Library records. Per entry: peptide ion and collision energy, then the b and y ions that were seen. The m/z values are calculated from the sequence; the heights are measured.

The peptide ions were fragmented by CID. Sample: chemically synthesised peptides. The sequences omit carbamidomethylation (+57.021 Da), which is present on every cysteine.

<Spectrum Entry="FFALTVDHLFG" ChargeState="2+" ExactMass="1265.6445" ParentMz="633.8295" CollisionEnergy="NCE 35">
<m_z>223.108 294.642 295.144 336.192 366.181 451.243 466.237 473.251 479.265 486.761 522.779 560.295 580.313 588.278 596.313 679.381 687.346 788.394 794.408 901.478 931.467 972.515 1044.551</m_z>
<rel>11 1 18 1 22 9 2 4 9 3 16 5 9 19 100 6 18 43 2 22 6 49 60</rel>
<ann>"y2" "y5²⁺" "b2" "y3" "b3" "y8²⁺" "b8²⁺" "y4" "b4" "y9²⁺" "b9²⁺" "y10²⁺" "b5" "y5" "b10²⁺" "b6" "y6" "y7" "b7" "y8" "b8" "y9" "b9"</ann>
</Spectrum>

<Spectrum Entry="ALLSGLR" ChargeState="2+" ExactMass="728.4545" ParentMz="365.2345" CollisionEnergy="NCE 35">
<m_z>175.119 185.128 273.174 288.203 298.213 329.716 345.224 385.245 432.257 545.341 555.350</m_z>
<rel>1 44 9 2 19 6 13 8 39 100 2</rel>
<ann>"y1" "b2" "y5²⁺" "y2" "b3" "y6²⁺" "y3" "b4" "y4" "y5" "b6"</ann>
</Spectrum>

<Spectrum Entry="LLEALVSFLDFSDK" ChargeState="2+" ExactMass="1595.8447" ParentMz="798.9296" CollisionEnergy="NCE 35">
<m_z>349.172 356.218 427.255 496.240 529.264 540.339 585.806 611.267 621.324 639.408 685.846 724.351 726.440 742.388 871.420 873.508 958.452 986.592 1057.520 1101.619 1170.604 1241.641 1248.688 1370.684</m_z>
<rel>6 6 14 9 3 33 5 67 3 42 17 41 22 9 34 27 100 30 34 8 17 22 9 9</rel>
<ann>"y3" "b3" "b4" "y4" "y9²⁺" "b5" "y10²⁺" "y5" "y11²⁺" "b6" "y12²⁺" "y6" "b7" "y13²⁺" "y7" "b8" "y8" "b9" "y9" "b10" "y10" "y11" "b11" "y12"</ann>
</Spectrum>

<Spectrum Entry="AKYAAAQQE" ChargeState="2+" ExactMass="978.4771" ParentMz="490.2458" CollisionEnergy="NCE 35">
<m_z>148.060 200.139 276.119 288.661 352.690 363.203 404.178 416.719 434.240 454.727 475.215 505.277 546.252 576.314 617.289 704.373 780.352 832.431</m_z>
<rel>8 26 36 3 6 8 69 29 73 9 88 85 67 100 14 63 71 44</rel>
<ann>"y1" "b2" "y2" "b6²⁺" "b7²⁺" "b3" "y3" "b8²⁺" "b4" "y8²⁺" "y4" "b5" "y5" "b6" "y6" "b7" "y7" "b8"</ann>
</Spectrum>

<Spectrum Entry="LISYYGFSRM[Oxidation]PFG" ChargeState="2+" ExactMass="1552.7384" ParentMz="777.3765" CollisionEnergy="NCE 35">
<m_z>223.108 227.175 314.207 320.160 457.713 467.196 477.271 539.245 544.282 617.800 620.776 623.297 640.334 664.292 666.326 697.356 710.329 739.860 844.424 857.397 914.419 931.456 1077.482 1087.557 1234.593 1240.546 1327.578</m_z>
<rel>1 1 2 30 33 20 2 11 2 13 8 29 14 49 12 5 31 100 6 18 56 7 24 23 65 6 18</rel>
<ann>"y2" "b2" "b3" "y3" "y8²⁺" "y4" "b4" "y9²⁺" "b9²⁺" "b10²⁺" "y10²⁺" "y5" "b5" "y11²⁺" "b11²⁺" "b6" "y6" "b12²⁺" "b7" "y7" "y8" "b8" "y9" "b9" "b10" "y10" "y11"</ann>
</Spectrum>